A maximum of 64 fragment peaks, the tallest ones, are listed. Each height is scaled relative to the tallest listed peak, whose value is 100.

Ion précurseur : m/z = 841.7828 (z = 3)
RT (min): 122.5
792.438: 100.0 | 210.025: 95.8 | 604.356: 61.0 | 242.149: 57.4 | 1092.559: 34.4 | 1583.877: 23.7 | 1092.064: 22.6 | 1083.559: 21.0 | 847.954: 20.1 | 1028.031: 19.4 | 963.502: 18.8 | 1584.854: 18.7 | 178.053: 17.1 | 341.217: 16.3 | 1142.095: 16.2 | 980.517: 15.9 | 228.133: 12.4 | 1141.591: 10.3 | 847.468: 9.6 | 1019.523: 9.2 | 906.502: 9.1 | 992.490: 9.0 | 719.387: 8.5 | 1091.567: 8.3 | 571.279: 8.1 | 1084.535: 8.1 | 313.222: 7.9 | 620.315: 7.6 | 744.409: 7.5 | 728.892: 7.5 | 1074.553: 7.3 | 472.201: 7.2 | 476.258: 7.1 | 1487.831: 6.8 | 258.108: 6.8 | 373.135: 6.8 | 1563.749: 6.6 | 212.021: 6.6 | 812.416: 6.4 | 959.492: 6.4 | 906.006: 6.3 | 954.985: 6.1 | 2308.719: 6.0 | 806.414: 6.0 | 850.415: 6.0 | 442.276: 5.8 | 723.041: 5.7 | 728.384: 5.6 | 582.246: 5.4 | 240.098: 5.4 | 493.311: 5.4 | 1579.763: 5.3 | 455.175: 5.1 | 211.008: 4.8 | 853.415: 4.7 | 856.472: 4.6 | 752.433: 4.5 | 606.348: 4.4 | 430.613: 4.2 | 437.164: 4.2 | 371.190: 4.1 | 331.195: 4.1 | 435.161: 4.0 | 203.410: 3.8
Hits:
  AGIVQEDVQPPGLKVWSDPFGRK: firm, 99%
Formula: C115H179N31O33
Calculated mass: 2522.3282 Da
Observed mass: 2522.327 Da
Residues whose order the peaks leave open: A1-I3, P10-K14, P19-K23
Peak annotations: 792.438 y14++; 604.356 y5; 242.149 b3; 1092.559 y19++ isotope; 1583.877 y14; 1092.064 y19++; 1083.559 y19-NH3++; 847.954 y15-NH3++; 1028.031 y18++; 963.502 y17++; 341.217 b4; 1142.095 y20++ isotope; 228.133 VQ internal; 1141.591 y20++; 847.468 y15-H2O++; 1019.523 b10-H2O; 906.502 y16++ isotope; 992.490 y8; 719.387 y6; 1091.567 y9; 313.222 a4; 1074.553 y9-NH3; 472.201 VQED internal; 258.108 QE internal; 373.135 QED internal; 812.416 b8; 906.006 y16++; 954.985 y17-NH3++; 806.414 y7; 240.098 QE-H2O internal; 493.311 PPGLK internal; 856.472 y15++

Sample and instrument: Species in the dataset: Homo sapiens and Mus musculus. For digestion, trypsin was used. Instrument | Q Exactive.